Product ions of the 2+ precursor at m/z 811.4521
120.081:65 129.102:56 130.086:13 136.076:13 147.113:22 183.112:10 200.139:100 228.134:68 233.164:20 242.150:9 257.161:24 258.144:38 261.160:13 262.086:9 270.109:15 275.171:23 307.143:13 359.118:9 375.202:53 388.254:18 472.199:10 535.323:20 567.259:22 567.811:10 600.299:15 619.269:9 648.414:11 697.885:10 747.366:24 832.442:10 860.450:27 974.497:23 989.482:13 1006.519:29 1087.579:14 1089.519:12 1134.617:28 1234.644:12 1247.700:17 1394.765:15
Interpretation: NIFLKDQDIFIQK
Probability: 99%
Modifications: none | Chemical formula: C76H120N18O21 | Monoisotopic mass: 1620.8875 Da | Explained intensity: 77% | Cleavages seen: 9 of 12 | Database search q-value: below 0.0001 | Protein match: Biliverdin reductase A (Blvra, Q9CY64) | Protein positions: 248-260 | Observed mass: 1620.890 Da | Order not fixed by the main ion series: N1-I2, D6-D8
Labelled peaks: 120.081 imm(F), 129.102 y1-H2O, 130.086 y1-NH3, 147.113 y1, 200.139 a2, 228.134 b2, 233.164 int. IF-CO, 242.150 int. IQ, 257.161 y2-H2O, 258.144 y2-NH3, 261.160 int. IF, 275.171 y2, 359.118 int. DQD, 375.202 b3, 388.254 y3, 535.323 y4, 567.811 y9^2+, 697.885 y11^2+, 974.497 b8, 1006.519 y8, 1087.579 b9, 1134.617 y9, 1234.644 b10, 1247.700 y10, 1394.765 y11

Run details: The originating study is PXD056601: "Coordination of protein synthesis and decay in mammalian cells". Taxon: Mus musculus. Digestion was done with trypsin. Fragment spectra were generated by HCD and measured on Orbitrap Exploris 480.